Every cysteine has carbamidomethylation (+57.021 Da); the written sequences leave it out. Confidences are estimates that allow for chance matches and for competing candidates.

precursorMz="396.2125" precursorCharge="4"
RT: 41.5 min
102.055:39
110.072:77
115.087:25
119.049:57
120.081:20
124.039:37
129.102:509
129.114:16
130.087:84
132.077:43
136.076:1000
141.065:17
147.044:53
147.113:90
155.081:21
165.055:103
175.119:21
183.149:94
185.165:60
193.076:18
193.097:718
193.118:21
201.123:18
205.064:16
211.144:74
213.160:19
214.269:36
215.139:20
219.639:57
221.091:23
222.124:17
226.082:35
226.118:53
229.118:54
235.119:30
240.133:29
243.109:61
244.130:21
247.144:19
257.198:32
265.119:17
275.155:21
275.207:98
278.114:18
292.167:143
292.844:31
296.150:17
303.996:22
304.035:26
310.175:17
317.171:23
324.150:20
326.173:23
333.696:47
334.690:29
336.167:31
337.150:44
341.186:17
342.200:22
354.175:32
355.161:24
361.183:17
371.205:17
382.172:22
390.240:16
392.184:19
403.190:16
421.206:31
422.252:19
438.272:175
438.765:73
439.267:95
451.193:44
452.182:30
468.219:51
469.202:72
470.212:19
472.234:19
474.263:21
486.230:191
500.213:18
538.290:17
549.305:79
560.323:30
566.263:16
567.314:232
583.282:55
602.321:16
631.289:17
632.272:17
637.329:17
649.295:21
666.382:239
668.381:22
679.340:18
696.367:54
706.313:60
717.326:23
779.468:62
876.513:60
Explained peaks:
  147.113 y1
  275.207 y2
  438.272 y3
  219.639 y3++
  567.314 y4
  666.382 y5
  333.696 y5++
  779.468 y6
  390.240 y6++
  876.513 y7
  438.765 y7++
  292.844 y7+++
  560.323 y9++
  221.091 b2
  296.150 b5++
  706.313 b6
  129.102 y1-H2O
  130.087 y1-NH3
  257.198 y2-H2O
  549.305 y4-H2O
  275.155 y4-H2O++
  193.097 a2
  183.149 internal-PL-CO
  185.165 internal-LV-CO
  201.123 internal-VE-CO
  211.144 internal-PL
  213.160 internal-LV
  229.118 internal-VE
  243.109 internal-NQ
  244.130 internal-KD
  278.114 internal-YN
  292.167 internal-YK
  326.173 internal-DPL
  342.200 internal-LVE
  371.205 internal-NQK
  392.184 internal-VEY
  421.206 internal-EYK
  486.230 internal-NQKD
  602.321 internal-PLVEY
  102.055 imm. E
  136.076 imm. Y
Matches:
1. GYNQKDPLVEYKK, probability 0.99
Formula: C72H112N18O22 | Error: +0.7 ppm | Matched intensity: 72% | Cleavages seen: 10 of 12 | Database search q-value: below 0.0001 | Organism: Helicobacter cinaedi | Order not shown by the fragments: G1-Y2, N3-Q4

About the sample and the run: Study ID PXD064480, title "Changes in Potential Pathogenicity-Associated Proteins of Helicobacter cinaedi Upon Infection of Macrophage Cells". Sample species: Helicobacter cinaedi CCUG 18818 = ATCC BAA-847. Sample conditions: strain: ATCC BAA-847. Proteins were digested with trypsin. Instrument = Q Exactive HF.